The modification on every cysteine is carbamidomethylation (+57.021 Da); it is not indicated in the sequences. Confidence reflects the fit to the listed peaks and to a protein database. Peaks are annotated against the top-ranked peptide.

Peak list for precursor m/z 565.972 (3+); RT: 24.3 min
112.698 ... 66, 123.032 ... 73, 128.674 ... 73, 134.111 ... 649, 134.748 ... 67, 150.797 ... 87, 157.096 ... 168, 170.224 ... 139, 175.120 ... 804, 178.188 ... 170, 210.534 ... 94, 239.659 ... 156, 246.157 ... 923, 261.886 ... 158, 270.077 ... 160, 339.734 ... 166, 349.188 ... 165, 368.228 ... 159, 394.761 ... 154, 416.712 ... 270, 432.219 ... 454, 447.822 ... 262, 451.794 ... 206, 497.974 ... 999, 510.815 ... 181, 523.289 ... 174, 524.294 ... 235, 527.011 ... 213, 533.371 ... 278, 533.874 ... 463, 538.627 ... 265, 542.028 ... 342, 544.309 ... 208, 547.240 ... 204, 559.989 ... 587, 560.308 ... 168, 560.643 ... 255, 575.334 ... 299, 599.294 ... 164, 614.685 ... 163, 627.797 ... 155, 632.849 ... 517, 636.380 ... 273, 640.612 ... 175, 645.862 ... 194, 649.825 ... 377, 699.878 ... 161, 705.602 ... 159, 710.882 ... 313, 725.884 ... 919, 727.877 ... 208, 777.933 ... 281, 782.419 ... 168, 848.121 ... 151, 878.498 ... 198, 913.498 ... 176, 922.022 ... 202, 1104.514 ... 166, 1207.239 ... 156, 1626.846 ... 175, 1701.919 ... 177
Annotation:
| m/z | ion |
|---|---|
| 175.120 | y(1) +R |
| 246.157 | y(2) +A |
| 432.219 | y(4) +GE |
| 547.240 | y(5) +D |
| 416.712 | y(7)++ +K[Dimethyl]E |
| 599.294 | y(10)++ +HVE |
| 649.825 | y(11)++ +T |
| 727.877 | y(12)++ +K[Dimethyl] |
| 523.289 | y(13)+++ +I |
| 636.380 | b(6) |
| 368.228 | b(7)++ +V |
| 510.815 | b(9)++ +EK[Dimethyl] |
| 575.334 | b(10)++ +E |
| 632.849 | b(11)++ +D |
| 725.884 | b(13)++ +GE |
Proposed sequence: AGIK[Dimethyl]THVEK[Dimethyl]EDGEAR, fairly high, 85%
Mods: dimethylation on K4 and dimethylation on K9
Chemical formula: C72H122N22O25
Theoretical neutral mass: 1694.8951 Da
Matched intensity: 37%
Bond coverage: 12 of 14
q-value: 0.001
From protein: SNW domain-containing protein 1 (Snw1, Q9CSN1)
Position in protein: 336-350
Species: Mus musculus
Neutral mass: 1694.894 Da
Stretches of unproven order: A1-G2, G12-E13

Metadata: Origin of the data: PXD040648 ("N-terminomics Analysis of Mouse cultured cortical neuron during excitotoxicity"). Sample origin: Mus musculus. Sample conditions: strain: C57BL/6; material: primary cortical neurons (embryonic, 7 days in vitro); medium: neurobasal medium with B27; extract: N-terminal peptide enrichment (TAILS); fraction: fraction 2. Enzyme: trypsin. Fragmentation was carried out by HCD, with LTQ Orbitrap as the instrument.